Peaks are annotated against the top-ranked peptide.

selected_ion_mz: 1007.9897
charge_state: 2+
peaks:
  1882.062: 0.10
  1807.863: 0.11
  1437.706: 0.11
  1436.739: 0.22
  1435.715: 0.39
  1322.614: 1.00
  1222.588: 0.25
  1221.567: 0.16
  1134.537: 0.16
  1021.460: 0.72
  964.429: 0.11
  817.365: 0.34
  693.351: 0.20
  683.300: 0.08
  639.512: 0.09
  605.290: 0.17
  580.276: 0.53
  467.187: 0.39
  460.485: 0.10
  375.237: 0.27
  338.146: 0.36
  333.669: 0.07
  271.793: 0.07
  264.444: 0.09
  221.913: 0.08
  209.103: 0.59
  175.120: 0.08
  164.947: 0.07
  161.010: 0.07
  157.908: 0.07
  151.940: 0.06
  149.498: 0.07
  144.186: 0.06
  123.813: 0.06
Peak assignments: y1+ 175.12, y3+ 375.24, y5+ 605.29, y7+ 817.37, y8+ 964.43, y9+ 1021.46, y10+ 1134.54, y11+ 1221.57, y12+ 1322.61, y13+ 1435.72, b2+ 209.10, b3+ 338.15, b4+ 467.19, b5+ 580.28, b6+ 693.35
Proposed sequence: AHEELLTSLGFPDDDSIR
How sure: 99%
Close rivals: n/a
Calculated monoisotopic mass: 2013.9643 Da
Precursor error: +0.2 ppm
Order not shown by the fragments: A1-H2, P12-D13, S16-I17

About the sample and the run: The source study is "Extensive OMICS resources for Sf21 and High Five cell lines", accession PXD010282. Species listed for the study: Spodoptera frugiperda and Trichoplusia ni. Sample conditions: strain: High Five; material: cells; extract: tryptic peptides, high pH reversed-phase prefractionated; method: MaxQuant Andromeda peak list, HCD FTMS. Proteolysis was carried out with trypsin. Note that fragments of known charge are reported as if singly charged.